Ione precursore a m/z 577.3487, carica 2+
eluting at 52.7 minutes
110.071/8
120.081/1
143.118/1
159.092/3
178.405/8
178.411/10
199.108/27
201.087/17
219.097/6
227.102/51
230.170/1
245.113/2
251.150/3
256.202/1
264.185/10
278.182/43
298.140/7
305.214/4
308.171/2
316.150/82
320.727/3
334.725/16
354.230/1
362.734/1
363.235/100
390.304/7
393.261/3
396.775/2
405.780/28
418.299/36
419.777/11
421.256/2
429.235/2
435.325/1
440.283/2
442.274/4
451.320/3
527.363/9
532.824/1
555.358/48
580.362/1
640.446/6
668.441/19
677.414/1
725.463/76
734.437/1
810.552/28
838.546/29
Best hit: [+304.2071]-LHLGIPEA (prob. 99%)
Modified residues: a TMTpro tag on the N-terminus | Molecular formula: C47[13C]7H89N11[15N]2O14 | Theoretical neutral mass: 1152.6827 Da | Mass error: +0.1 ppm | Explained intensity: 80% | From protein: Prefoldin subunit 3 (VBP1, P61758) | Location: 21-28 | Protein's organism: Homo sapiens | Precursor neutral mass: 1152.683 Da | Termini: one end was not made by the enzyme
Marked peaks: 110.071 is H immonium, 199.108 is internal PE-CO, 201.087 is y2-H2O, 219.097 is y2, 227.102 is internal PE, 251.150 is internal HL, 298.140 is y3-H2O, 305.214 is cleaved tag, 308.171 is internal HLG, 316.150 is y3, 354.230 is b4-H2O++, 363.235 is b4++, 390.304 is a1, 418.299 is b1, 419.777 is b5++, 421.256 is internal HLGI, 429.235 is y4, 527.363 is a2, 532.824 is b7++, 555.358 is b2, 640.446 is a3, 668.441 is b3, 725.463 is b4, 810.552 is a5, 838.546 is b5

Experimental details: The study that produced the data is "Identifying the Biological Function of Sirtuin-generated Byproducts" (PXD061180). The biological source of the sample is Homo sapiens. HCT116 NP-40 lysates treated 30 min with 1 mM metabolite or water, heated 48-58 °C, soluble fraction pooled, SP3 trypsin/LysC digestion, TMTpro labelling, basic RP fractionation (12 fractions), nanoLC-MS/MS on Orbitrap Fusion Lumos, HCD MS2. The sample: strain: HCT116; material: cell lysate; extract: soluble fraction after 48-58 °C heat gradient; multiplexed treatments: water control, O-acetyl-ADP-ribose, ADP-ribose, nicotinamide, NAD, AMP (1 mM each). The digestion used trypsin. Spectra from Orbitrap Fusion Lumos, fragmentation method HCD.